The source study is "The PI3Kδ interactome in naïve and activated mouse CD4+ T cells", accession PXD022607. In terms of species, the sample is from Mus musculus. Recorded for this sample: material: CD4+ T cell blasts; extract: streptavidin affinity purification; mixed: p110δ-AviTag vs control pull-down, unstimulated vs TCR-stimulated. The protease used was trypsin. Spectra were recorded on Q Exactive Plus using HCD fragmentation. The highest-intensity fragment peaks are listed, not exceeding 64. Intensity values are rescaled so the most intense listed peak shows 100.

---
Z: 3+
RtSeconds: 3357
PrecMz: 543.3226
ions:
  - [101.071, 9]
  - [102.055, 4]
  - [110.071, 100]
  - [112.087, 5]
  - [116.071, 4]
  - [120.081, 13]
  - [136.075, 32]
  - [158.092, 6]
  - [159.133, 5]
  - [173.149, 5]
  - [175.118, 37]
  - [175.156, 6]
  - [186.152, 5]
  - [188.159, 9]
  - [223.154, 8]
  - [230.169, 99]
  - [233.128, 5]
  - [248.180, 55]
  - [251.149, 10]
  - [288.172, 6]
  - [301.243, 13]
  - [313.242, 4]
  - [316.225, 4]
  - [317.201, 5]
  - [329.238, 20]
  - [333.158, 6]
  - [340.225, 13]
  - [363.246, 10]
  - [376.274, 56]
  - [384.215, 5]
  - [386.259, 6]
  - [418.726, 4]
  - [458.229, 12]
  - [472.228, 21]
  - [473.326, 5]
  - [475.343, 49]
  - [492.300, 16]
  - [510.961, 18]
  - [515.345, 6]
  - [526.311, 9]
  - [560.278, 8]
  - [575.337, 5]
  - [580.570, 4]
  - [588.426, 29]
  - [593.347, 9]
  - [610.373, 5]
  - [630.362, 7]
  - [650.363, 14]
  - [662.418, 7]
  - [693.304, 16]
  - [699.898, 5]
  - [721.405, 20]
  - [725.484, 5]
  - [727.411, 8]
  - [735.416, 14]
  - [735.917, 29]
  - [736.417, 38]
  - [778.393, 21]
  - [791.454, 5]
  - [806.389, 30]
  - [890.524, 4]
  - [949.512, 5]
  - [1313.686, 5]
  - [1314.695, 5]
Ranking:
* (+229.16)-VYTQVEFK(+229.16)R - confident, 99%
PTMs: a TMT 6/10/11-plex tag on the N-terminus and a TMT 6/10/11-plex tag on K8 | Molecular formula: C70[13C]8H124N16[15N]2O19 | Matched intensity: 34% | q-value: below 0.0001 | Organism: Mus musculus | Precursor neutral mass: 1626.946 Da | Order not shown by the fragments: V5-E6, F7-K8
Fragment annotation: 101.071 = immonium Q; 102.055 = immonium E; 112.087 = immonium R-NH3; 120.081 = immonium F; 136.075 = immonium Y; 158.092 = y1-NH3; 175.118 = y1; 230.169 = whole tag; 301.243 = a1; 329.238 = b1; 340.225 = y3²⁺; 492.300 = b2; 515.345 = y2-NH3; 575.337 = b3-H2O; 593.347 = b3; 650.363 = y8²⁺; 662.418 = y3-NH3; 721.405 = b4; 791.454 = y4-NH3; 890.524 = y5-NH3; 949.512 = b6